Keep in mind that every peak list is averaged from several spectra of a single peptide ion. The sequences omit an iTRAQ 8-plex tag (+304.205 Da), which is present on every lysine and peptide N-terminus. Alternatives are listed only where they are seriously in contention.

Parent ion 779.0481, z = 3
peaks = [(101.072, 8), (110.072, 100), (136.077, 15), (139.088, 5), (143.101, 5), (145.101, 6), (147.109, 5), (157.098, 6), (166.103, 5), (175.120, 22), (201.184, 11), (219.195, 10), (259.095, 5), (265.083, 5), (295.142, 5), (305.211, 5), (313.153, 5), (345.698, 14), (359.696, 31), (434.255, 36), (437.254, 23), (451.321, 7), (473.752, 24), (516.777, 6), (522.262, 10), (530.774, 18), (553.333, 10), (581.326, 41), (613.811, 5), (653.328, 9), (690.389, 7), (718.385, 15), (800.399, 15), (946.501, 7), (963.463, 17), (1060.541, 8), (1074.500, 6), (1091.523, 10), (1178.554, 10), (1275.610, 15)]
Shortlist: {"EFHLDNPSQYFTDYVR": 0.99}
PTMs: only the fixed ones | Molecular formula: C100[13C]7H151N26[15N]O32 | Monoisotopic mass: 2334.1224 Da | Matched intensity: 84% | Protein: Respiratory nitrate reductase 1 alpha chain (narG, P09152) | Residues the ladder does not order: L4-D5, T12-D13, Y14-V15
Fragment annotation: imm(H) = 110.072 | b2 = 581.326 | b1 = 434.255 | b3^2+ = 359.696 | b5^2+ = 473.752 | y3 = 437.254 | y1 = 175.120 | b6^2+ = 530.774 | y7 = 963.463 | imm(Y) = 136.077 | y6 = 800.399 | y10 = 1275.610 | b3 = 718.385 | y8 = 1091.523 | a2 = 553.333 | y9 = 1178.554 | b6-17^2+ = 522.262 | y5 = 653.328 | imm(Q) = 101.072 | b6 = 1060.541 | a3 = 690.389 | b5 = 946.501 | y8-17 = 1074.500 | whole tag = 305.211 | b8-18^2+ = 613.811 | internal PSQ = 313.153 | internal PSQ-18 = 295.142

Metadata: organism=Escherichia coli. The peptide ions were fragmented by HCD.